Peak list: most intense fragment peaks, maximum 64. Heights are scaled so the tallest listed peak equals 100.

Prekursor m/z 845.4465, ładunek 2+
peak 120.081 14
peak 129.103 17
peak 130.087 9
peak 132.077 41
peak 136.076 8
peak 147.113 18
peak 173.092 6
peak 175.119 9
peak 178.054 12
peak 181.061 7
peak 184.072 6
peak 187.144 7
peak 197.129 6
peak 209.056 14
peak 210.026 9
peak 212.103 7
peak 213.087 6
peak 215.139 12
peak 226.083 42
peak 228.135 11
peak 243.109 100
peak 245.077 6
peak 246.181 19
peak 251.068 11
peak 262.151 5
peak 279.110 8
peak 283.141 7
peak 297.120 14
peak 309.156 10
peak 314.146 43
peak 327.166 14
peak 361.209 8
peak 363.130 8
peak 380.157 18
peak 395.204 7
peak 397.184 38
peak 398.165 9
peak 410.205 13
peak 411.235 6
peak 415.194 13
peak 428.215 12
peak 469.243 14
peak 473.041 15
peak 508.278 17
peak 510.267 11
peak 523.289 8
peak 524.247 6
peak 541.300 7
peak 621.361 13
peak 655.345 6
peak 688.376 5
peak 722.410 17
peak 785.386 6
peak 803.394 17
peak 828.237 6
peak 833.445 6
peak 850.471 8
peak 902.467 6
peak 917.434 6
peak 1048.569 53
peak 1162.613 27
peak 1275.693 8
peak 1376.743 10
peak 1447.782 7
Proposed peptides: {"NQATINPTQTLFDVK": "confident, 99%"}
Modifications: none; Error: +3.0 ppm; Explained intensity: 67%; Bonds covered: 12 of 14; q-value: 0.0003; Stretches of unproven order: N1-Q2, P7-T8
Interpreted peaks:
- 120.08: imm(F)
- 129.10: y1-H2O
- 130.09: y1-NH3
- 147.11: y1
- 173.09: internal AT
- 187.14: internal TI-CO
- 197.13: internal TI-H2O
- 212.10: internal NP
- 215.14: internal TI
- 226.08: b2-NH3
- 228.14: internal IN
- 243.11: b2
- 246.18: y2
- 297.12: b3-NH3
- 309.16: internal PTQ-H2O
- 314.15: b3
- 327.17: internal PTQ
- 361.21: y3
- 397.18: b4-H2O
- 398.17: b4-NH3
- 415.19: b4
- 428.22: internal PTQT
- 508.28: y4
- 510.27: b5-H2O
- 541.30: internal PTQTL
- 621.36: y5
- 722.41: y6
- 833.45: y7-NH3
- 850.47: y7
- 1048.57: y9
- 1162.61: y10
- 1275.69: y11
- 1376.74: y12
- 1447.78: y13

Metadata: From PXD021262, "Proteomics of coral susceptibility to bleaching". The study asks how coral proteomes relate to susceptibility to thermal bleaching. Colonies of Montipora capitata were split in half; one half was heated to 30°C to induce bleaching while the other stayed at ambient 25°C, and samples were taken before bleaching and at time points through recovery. Experimental condition: organism: Montipora capitata; material: coral tissue and skeletal matrix. The protease used was trypsin. The mass spectrometer used was Q Exactive, with HCD as the fragmentation method.